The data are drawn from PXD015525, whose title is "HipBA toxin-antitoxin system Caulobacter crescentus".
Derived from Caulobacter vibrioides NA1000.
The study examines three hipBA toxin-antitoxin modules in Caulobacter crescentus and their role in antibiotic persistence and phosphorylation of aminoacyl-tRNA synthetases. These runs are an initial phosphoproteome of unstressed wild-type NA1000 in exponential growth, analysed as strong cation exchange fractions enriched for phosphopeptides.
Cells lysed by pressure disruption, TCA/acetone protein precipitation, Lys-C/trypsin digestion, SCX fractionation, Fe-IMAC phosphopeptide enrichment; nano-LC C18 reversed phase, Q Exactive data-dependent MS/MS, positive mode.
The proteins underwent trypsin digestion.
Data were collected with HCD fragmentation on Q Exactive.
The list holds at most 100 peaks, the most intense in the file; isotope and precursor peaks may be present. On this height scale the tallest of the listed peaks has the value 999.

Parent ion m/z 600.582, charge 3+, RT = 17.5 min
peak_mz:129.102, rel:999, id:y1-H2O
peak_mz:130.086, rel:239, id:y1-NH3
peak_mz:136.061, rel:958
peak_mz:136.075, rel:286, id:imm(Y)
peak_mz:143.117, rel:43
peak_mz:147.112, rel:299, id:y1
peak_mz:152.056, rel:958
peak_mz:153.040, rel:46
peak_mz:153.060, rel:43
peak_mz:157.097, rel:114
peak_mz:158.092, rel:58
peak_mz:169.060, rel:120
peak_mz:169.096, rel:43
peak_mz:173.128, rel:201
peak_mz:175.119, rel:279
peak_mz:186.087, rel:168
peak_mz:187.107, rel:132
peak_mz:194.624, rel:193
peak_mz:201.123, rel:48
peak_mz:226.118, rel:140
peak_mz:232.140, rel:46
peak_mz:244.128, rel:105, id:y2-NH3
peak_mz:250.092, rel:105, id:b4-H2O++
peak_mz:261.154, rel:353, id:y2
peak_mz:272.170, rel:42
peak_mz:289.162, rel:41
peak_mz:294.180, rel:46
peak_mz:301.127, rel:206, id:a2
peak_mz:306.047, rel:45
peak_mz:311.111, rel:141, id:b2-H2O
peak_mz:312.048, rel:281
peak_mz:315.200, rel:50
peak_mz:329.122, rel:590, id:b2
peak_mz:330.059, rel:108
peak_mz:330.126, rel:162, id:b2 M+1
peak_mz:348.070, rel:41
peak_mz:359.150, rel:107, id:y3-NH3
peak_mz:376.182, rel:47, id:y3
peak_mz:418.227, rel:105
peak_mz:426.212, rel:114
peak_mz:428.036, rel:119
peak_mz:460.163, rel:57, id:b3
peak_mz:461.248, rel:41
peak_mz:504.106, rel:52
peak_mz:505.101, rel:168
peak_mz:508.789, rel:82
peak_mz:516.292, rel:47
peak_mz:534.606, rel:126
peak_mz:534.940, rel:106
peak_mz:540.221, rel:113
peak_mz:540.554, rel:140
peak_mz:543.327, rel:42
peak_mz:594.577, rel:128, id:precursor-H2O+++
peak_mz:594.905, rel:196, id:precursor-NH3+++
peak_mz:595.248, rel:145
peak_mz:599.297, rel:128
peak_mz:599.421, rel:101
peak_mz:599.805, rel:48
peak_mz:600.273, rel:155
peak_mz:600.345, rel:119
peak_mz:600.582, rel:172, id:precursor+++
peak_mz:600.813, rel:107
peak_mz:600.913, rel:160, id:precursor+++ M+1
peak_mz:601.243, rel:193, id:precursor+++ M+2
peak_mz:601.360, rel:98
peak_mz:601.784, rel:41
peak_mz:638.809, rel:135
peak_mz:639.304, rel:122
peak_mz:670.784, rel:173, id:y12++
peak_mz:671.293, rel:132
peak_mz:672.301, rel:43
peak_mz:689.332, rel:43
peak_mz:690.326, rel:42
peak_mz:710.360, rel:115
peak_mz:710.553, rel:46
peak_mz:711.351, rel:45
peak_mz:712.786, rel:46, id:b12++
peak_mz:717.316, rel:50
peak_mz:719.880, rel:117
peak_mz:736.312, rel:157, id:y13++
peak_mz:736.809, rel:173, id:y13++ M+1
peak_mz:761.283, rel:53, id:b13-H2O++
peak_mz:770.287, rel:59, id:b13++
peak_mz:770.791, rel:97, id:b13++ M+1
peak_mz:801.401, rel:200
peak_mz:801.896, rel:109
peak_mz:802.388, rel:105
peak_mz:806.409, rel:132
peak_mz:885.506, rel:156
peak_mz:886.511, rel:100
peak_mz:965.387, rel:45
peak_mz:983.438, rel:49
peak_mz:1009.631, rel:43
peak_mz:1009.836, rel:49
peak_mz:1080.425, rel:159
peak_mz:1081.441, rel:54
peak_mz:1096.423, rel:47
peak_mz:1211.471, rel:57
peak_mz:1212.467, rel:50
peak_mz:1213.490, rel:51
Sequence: (+27.99)-YHMGASSDREFDDNK
How sure: 0.40
Measured neutral mass: 1798.724 Da